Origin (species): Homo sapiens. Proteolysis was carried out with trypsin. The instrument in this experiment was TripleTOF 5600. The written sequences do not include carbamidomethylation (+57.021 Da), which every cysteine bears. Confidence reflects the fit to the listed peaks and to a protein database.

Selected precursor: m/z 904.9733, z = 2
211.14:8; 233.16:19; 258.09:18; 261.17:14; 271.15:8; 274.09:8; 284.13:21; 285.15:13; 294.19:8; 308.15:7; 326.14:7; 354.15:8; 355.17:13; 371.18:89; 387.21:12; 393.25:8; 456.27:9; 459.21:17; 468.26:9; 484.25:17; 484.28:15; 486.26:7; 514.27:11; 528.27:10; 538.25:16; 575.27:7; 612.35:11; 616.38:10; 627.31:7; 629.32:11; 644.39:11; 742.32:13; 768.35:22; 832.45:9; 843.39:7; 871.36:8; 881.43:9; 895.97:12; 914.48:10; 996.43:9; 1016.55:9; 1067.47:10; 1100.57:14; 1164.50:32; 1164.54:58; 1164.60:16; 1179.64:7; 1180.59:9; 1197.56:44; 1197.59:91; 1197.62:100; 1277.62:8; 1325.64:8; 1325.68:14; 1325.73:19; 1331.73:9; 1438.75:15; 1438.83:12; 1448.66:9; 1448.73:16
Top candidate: CPLLKPWALTFSYGR
Probability correct: 90%
Lower-ranked matches: none found
Chemical formula: C86H129N21O20S
Calculated mass: 1807.9443 Da
Error: -6.8 ppm
Share of listed intensity explained: 31%
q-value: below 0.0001
Measured neutral mass: 1807.932 Da
Stretches of unproven order: C1-P2, A8-R15
Labelled peaks:
* 258.09 = b2
* 355.17 = internal PWA
* 371.18 = b3
* 468.26 = internal PWAL
* 484.25 = b4
* 612.35 = b5
* 895.97 = parent-H2O²⁺
* 914.48 = y8
* 1100.57 = y9
* 1180.59 = y10-NH3
* 1197.59 = y10
* 1325.68 = y11
* 1438.75 = y12